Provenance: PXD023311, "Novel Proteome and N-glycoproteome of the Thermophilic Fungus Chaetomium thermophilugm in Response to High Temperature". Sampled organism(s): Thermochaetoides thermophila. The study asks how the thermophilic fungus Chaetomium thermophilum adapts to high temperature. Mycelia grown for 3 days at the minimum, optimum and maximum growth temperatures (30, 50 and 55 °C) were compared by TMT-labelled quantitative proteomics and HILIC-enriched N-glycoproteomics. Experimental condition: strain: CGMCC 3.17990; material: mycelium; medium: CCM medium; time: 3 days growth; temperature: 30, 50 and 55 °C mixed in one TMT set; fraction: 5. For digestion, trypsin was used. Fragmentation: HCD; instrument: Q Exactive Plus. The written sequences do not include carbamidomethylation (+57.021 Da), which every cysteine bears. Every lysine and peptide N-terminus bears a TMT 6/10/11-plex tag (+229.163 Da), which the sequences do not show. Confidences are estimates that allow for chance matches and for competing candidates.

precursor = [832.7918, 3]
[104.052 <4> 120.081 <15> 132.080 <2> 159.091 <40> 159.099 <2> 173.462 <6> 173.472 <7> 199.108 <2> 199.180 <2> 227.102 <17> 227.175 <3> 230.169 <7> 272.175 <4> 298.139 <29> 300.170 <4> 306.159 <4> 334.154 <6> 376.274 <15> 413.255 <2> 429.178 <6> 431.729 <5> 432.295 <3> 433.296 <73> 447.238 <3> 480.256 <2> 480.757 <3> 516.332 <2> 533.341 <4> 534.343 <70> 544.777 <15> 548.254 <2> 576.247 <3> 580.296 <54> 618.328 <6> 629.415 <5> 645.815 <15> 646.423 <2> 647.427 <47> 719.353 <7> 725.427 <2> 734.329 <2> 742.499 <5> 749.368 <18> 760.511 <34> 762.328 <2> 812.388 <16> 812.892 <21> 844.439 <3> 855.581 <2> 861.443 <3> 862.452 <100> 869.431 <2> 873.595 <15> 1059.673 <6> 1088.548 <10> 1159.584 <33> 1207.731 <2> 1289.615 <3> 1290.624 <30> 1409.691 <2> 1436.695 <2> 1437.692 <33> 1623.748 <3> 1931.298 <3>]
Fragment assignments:
y1 +K: 376.274
y2 +G: 433.296
y3 +T: 534.343
y4 +L: 647.427
y5 +L: 760.511
y6 +L: 873.595
y7 +W: 1059.673
b4: 618.328
b5 +M: 749.368
b6 +L: 862.452
b8 +PE: 1088.548
b9 +A: 1159.584
b10 +M: 1290.624
b11 +F: 1437.692
y3-H2O: 516.332
y4-H2O: 629.415
y5-H2O: 742.499
y6-H2O: 855.581
b6-H2O: 844.439
a11: 1409.691
int. PE-CO: 199.108
int. LL-CO: 199.180
int. PE: 227.102
int. LL: 227.175
int. WL-CO: 272.175
int. PEA: 298.139
int. WL: 300.170
int. FW-CO: 306.159
int. FW: 334.154
int. WLL: 413.255
int. PEAM: 429.178
int. FWL: 447.238
int. PEAMF: 576.247
int. PEAMFW: 762.328
M immonium: 104.052
F immonium: 120.081
W immonium: 159.091
tag ion: 230.169
Possible sequences:
- TGTEMLPEAMFWLLLTGK - 99%
PTMs: only the fixed ones
Intensity explained: 78%
Bond coverage: 13 of 17
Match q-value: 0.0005
Source protein: Citrate synthase (CTHT_0010810, G0S0Q0)
Residues: 113-130
Taxon: Chaetomium thermophilum
Neutral mass: 2495.354 Da
Order not fixed by the main ion series: T1-E4, P7-E8